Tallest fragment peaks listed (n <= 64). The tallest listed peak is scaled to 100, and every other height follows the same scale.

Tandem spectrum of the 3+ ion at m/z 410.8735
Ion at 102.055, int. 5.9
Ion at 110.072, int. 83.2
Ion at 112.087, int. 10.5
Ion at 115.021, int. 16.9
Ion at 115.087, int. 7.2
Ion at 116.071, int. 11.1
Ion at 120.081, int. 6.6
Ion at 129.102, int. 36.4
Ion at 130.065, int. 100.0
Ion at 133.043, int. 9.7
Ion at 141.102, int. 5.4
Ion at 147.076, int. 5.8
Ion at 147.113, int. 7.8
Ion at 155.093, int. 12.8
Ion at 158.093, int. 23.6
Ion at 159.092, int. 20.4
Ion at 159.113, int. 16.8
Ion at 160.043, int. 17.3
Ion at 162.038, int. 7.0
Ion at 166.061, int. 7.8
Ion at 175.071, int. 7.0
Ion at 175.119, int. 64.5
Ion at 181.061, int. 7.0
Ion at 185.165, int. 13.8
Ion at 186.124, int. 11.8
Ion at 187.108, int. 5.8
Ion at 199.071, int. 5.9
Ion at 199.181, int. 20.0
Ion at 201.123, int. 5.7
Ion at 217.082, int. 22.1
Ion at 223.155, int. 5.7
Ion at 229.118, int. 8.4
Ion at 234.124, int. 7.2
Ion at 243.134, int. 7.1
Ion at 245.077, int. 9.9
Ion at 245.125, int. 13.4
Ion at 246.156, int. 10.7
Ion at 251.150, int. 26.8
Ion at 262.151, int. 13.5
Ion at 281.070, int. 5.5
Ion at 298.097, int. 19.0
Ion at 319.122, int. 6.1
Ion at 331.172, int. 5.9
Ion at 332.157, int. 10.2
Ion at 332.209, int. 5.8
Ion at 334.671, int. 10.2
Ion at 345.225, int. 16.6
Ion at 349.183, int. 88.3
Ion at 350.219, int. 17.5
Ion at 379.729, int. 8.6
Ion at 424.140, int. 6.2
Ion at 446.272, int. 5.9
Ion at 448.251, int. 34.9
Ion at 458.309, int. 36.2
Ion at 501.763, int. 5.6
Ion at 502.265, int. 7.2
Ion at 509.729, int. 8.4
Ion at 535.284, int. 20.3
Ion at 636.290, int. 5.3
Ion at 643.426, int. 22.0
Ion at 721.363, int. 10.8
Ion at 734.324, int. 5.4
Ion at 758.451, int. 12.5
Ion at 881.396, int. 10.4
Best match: VLHC[Carbamidomethyl]WSVSSR (high, 99%)
Mass error: +0.9 ppm
Share of listed intensity explained: 52%
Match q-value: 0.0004
Protein match: Resistin (Retn, F7EKN8)
Position in protein: 52-61
Specificity: one end was not made by the enzyme
Order taken from the database: V1-L2
Explained peaks: {"y3": 349.183, "H immonium": 110.072, "y1": 175.119, "y4": 448.251, "LH internal": 251.150, "y1-NH3": 158.093, "W immonium": 159.092, "y5": 535.284, "HC[Carbamidomethyl] internal": 298.097, "b3": 350.219, "SV-CO internal": 159.113, "a2": 185.165, "y2": 262.151, "y2-NH3": 245.125, "y6": 721.363, "R-NH3 immonium": 112.087, "y7": 881.396, "y3-NH3": 332.157, "C(cam) immonium": 133.043, "y8²⁺": 509.729, "SS internal": 175.071, "y3-H2O": 331.172, "SV internal": 187.108, "SS-CO internal": 147.076, "b3-H2O": 332.209, "LH-CO internal": 223.155}

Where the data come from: The sample derives from Rattus norvegicus. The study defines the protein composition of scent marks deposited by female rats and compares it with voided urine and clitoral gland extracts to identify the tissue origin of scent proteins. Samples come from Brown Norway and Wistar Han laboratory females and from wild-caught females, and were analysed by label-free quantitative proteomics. Scent marks, urine or clitoral gland extracts diluted in 25 mM ammonium bicarbonate, in-solution trypsin digestion; nanoLC C18 (50 cm) 3-40% acetonitrile gradient, Q Exactive or Q Exactive HF, DDA top-10 HCD, label-free quantification. Sample details: method: nanoLC-MS/MS, data-dependent acquisition, label-free. Digestion was done with trypsin.